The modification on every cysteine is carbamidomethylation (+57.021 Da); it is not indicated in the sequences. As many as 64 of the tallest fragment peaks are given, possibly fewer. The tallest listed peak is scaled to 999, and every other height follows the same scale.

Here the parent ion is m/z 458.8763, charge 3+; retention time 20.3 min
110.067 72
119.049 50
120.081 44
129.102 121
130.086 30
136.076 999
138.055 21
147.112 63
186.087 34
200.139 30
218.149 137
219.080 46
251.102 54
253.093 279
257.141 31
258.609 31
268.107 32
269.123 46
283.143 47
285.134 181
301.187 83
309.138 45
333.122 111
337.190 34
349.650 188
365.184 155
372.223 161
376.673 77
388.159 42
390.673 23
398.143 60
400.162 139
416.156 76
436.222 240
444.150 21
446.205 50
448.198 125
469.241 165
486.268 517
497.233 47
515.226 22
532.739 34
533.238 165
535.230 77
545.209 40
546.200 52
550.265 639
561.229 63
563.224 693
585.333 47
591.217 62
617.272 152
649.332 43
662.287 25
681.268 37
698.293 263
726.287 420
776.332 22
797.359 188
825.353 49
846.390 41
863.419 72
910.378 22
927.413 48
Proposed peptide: YFHDYVNAM(ox)AK
ID confidence: 99%
Molecular formula: C63H87N15O18S
Error: -0.3 ppm
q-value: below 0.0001
Protein's organism: Sordaria macrospora
Precursor neutral mass: 1373.607 Da
Marked peaks: imm(F) at 120.081, y1-H2O at 129.102, y1-NH3 at 130.086, imm(Y) at 136.076, y1 at 147.112, internal NA at 186.087, y2-H2O at 200.139, y2 at 218.149, internal AM(ox) at 219.080, internal HD at 253.093, internal FH-CO at 257.141, a2 at 283.143, internal FH at 285.134, y3-CH4SO at 301.187, internal NAM(ox) at 333.122, y3 at 365.184, y4-CH4SO at 372.223, internal FHD at 400.162, internal HDY at 416.156, y4 at 436.222, b3 at 448.198, y5-CH4SO at 486.268, internal HDYV at 515.226, y9 2+ at 532.739, y5-NH3 at 533.238, a4 at 535.230, b4-H2O at 545.209, y5 at 550.265, b4 at 563.224, y6-CH4SO at 585.333, y6 at 649.332, a5 at 698.293, b5 at 726.287, a6 at 797.359, b6 at 825.353, y8-CH4SO at 863.419, y8 at 927.413

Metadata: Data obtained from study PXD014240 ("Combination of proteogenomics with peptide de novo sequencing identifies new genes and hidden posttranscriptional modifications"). Species of origin: Sordaria macrospora. Sample details: strain: R19027 (wild type); genotype: wild type; genome: PRJNA391581; material: mycelium; time: 7 days; medium: BMM liquid medium; method: trypsin digestion, pH 8. Peptides were generated by digestion with trypsin.